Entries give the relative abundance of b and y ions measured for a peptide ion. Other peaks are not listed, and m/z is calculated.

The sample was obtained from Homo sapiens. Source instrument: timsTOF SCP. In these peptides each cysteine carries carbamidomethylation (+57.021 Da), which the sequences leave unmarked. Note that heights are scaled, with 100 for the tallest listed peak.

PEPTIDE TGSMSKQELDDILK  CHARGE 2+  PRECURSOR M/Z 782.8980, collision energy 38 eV
[
m/z=246.1084 int=86 id=b3+
m/z=260.1969 int=88 id=y2+
m/z=464.1810 int=31 id=b5+
m/z=488.3079 int=7 id=y4+
m/z=592.2759 int=100 id=b6+
m/z=603.3348 int=72 id=y5+
m/z=716.4189 int=64 id=y6+
m/z=720.3345 int=52 id=b7+
m/z=845.4615 int=29 id=y7+
m/z=849.3771 int=36 id=b8+
m/z=973.5201 int=35 id=y8+
m/z=1077.4882 int=39 id=b10+
m/z=1188.6471 int=53 id=y10+
m/z=1192.5150 int=36 id=b11+
]

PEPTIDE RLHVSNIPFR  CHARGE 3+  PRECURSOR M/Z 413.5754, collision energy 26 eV
[
m/z=270.1924 int=23 id=b2+
m/z=297.1795 int=48 id=b5++
m/z=322.1874 int=45 id=y2+
m/z=354.2010 int=61 id=b6++
m/z=407.2514 int=100 id=b3+
m/z=419.2401 int=52 id=y3+
m/z=506.3198 int=43 id=b4+
m/z=532.3242 int=24 id=y4+
m/z=593.3518 int=17 id=b5+
m/z=646.3671 int=32 id=y5+
m/z=707.3947 int=35 id=b6+
m/z=733.3992 int=31 id=y6+
m/z=820.4788 int=30 id=b7+
m/z=832.4676 int=22 id=y7+
]

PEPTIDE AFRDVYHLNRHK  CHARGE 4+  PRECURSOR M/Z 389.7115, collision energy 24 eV
[
m/z=334.2036 int=66 id=y5++
m/z=375.2139 int=41 id=b3+
m/z=402.7330 int=100 id=y6++
m/z=440.2728 int=34 id=y3+
m/z=445.2194 int=42 id=b7++
m/z=484.2647 int=88 id=y7++
m/z=490.2408 int=66 id=b4+
m/z=554.3157 int=77 id=y4+
m/z=589.3093 int=48 id=b5+
m/z=591.3123 int=95 id=y9++
m/z=667.3998 int=62 id=y5+
m/z=752.3726 int=50 id=b6+
m/z=804.4587 int=75 id=y6+
m/z=889.4315 int=35 id=b7+
]

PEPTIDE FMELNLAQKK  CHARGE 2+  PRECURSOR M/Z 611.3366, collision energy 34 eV
[
m/z=275.2078 int=46 id=y2+
m/z=279.1162 int=82 id=b2+
m/z=403.2664 int=49 id=y3+
m/z=408.1588 int=66 id=b3+
m/z=474.3035 int=94 id=y4+
m/z=521.2429 int=35 id=b4+
m/z=587.3875 int=46 id=y5+
m/z=635.2858 int=38 id=b5+
m/z=701.4304 int=91 id=y6+
m/z=748.3698 int=48 id=b6+
m/z=814.5145 int=88 id=y7+
m/z=943.5571 int=100 id=y8+
m/z=1074.5975 int=40 id=y9+
]

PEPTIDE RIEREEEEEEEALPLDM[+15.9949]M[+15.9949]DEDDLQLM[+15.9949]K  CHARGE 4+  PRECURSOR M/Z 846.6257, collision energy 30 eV
[
m/z=294.1482 int=71 id=y2+
m/z=407.2323 int=28 id=y3+
m/z=535.2908 int=28 id=y4+
m/z=561.7528 int=51 id=y9++
m/z=648.3749 int=53 id=y5+
m/z=665.2995 int=53 id=b10++
m/z=684.3787 int=13 id=b5+
m/z=708.7882 int=70 id=y11++
m/z=729.8208 int=56 id=b11++
m/z=765.3394 int=68 id=b12++
m/z=766.3017 int=75 id=y12++
m/z=821.8814 int=96 id=b13++
m/z=871.3701 int=100 id=y14++
m/z=878.4288 int=34 id=y7+
m/z=926.9498 int=41 id=b15++
m/z=984.4633 int=66 id=b16++
m/z=1007.4714 int=27 id=y8+
m/z=1092.4733 int=5 id=y18++
m/z=1122.4983 int=28 id=y9+
m/z=1131.4987 int=23 id=b18++
m/z=1269.5337 int=66 id=y10+
]

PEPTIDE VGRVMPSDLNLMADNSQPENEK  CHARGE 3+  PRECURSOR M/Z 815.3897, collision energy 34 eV
[
m/z=535.2766 int=74 id=b10++
m/z=543.3072 int=38 id=b5+
m/z=591.8186 int=75 id=b11++
m/z=616.2937 int=55 id=y5+
m/z=640.3599 int=72 id=b6+
m/z=657.3389 int=90 id=b12++
m/z=744.3522 int=74 id=y6+
m/z=831.3843 int=70 id=y7+
m/z=914.9377 int=100 id=b17++
m/z=945.4272 int=38 id=y8+
m/z=1060.4541 int=93 id=y9+
m/z=1085.0068 int=78 id=b20++
m/z=1131.4912 int=35 id=y10+
m/z=1262.5317 int=23 id=y11+
]

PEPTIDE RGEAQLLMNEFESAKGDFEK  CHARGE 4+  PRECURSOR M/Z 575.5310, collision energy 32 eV
[
m/z=414.2096 int=56 id=b4+
m/z=538.2507 int=67 id=y4+
m/z=542.2681 int=77 id=b5+
m/z=579.2773 int=100 id=y10++
m/z=595.2722 int=77 id=y5+
m/z=643.7986 int=76 id=y11++
m/z=655.3522 int=97 id=b6+
m/z=768.4363 int=83 id=b7+
m/z=881.4330 int=34 id=b16++
m/z=881.4363 int=42 id=y8+
m/z=1010.4789 int=17 id=y9+
]

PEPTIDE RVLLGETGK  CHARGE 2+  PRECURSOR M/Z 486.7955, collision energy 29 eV
[
m/z=305.1819 int=83 id=y3+
m/z=369.2609 int=65 id=b3+
m/z=434.2245 int=54 id=y4+
m/z=482.3449 int=44 id=b4+
m/z=491.2460 int=57 id=y5+
m/z=539.3664 int=100 id=b5+
m/z=668.4090 int=57 id=b6+
m/z=717.4141 int=91 id=y7+
m/z=769.4567 int=65 id=b7+
m/z=816.4825 int=21 id=y8+
m/z=826.4781 int=69 id=b8+
]

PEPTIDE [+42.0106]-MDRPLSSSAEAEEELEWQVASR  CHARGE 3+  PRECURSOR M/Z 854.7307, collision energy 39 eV
[
m/z=262.1510 int=62 id=y2+
m/z=333.1881 int=70 id=y3+
m/z=432.2565 int=79 id=y4+
m/z=560.3151 int=52 id=y5+
m/z=594.2717 int=87 id=b11++
m/z=655.3232 int=64 id=b5+
m/z=723.8466 int=41 id=y12++
m/z=742.3552 int=60 id=b6+
m/z=746.3944 int=100 id=y6+
m/z=787.8356 int=96 id=b14++
m/z=875.4370 int=54 id=y7+
m/z=987.4564 int=30 id=b9+
m/z=988.5211 int=74 id=y8+
m/z=1116.4990 int=50 id=b10+
m/z=1246.6062 int=28 id=y10+
m/z=1316.5787 int=17 id=b12+
]